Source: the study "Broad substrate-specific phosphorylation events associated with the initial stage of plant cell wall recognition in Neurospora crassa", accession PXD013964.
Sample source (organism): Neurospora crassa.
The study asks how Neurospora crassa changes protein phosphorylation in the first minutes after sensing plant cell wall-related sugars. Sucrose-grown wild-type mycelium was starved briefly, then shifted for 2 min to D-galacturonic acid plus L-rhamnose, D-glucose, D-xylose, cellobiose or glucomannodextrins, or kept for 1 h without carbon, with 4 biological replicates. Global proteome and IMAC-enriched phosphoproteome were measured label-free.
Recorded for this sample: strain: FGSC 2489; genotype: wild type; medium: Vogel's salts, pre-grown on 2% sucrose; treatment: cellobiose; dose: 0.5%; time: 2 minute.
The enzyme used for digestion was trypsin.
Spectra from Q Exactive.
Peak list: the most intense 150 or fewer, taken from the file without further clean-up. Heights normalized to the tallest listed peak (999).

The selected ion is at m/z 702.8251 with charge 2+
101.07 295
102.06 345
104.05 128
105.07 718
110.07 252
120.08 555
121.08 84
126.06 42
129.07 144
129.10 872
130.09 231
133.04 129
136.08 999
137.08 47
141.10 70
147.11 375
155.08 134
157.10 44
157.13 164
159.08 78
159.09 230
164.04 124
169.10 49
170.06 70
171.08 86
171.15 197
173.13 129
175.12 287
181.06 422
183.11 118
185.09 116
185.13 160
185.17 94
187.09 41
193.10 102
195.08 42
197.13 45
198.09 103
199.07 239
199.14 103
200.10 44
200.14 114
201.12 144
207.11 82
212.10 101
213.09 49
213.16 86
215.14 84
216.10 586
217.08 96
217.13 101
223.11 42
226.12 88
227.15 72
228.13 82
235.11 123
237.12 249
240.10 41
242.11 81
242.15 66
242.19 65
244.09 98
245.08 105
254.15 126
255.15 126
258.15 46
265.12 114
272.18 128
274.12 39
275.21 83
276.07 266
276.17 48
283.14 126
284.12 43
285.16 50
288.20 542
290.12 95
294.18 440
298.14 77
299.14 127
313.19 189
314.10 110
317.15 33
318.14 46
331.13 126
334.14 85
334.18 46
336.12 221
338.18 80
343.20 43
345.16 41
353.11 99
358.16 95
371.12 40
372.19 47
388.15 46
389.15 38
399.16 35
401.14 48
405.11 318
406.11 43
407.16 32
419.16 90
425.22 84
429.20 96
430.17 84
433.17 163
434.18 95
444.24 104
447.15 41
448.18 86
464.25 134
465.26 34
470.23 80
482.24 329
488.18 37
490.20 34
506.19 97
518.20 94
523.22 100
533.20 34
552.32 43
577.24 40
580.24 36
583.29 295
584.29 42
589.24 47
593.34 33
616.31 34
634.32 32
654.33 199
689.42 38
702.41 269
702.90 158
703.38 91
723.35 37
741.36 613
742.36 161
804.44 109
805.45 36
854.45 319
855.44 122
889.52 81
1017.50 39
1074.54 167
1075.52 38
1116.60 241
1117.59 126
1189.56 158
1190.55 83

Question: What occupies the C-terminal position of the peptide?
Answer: Lysine, symbol K.

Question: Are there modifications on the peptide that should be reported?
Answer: Negative.

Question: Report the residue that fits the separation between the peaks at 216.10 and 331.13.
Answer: Peak-to-peak difference 115.03; matches aspartate (D), residue mass 115.03.

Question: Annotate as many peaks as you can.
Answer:
ion	m/z
y1 +K	147.11
y2 +F	294.18
y3 +M	425.22
y4 +G	482.24
y5 +T	583.29
y6 +A	654.33
y7 +S	741.36
y8 +I	854.45
y9 +Y	1017.50
y10 +G	1074.54
y11 +D	1189.56
b2 +SQ	216.10
b3 +D	331.13
b4 +G	388.15
y1-H2O	129.10
y1-NH3	130.09
y2-H2O	276.17
y7-H2O	723.35
b2-H2O	198.09
b2-NH3	199.07
b3-NH3	314.10
b4-NH3	371.12
b5-H2O	533.20
int TGM	290.12
int SATG	317.15
int GYI	334.18
int DGY	336.12
immonium Q	101.07
immonium M	104.05
immonium F	120.08
immonium Y	136.08
immonium F 13C	121.08
immonium Y 13C	137.08
y5 13C	584.29
y7 13C	742.36
y8 13C	855.44

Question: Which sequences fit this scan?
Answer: SQDGYISATGMFK (very strong, 99%)

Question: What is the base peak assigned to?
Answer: The peak at m/z 136.08 is the ion immonium Y, which here means the immonium ion of tyrosine.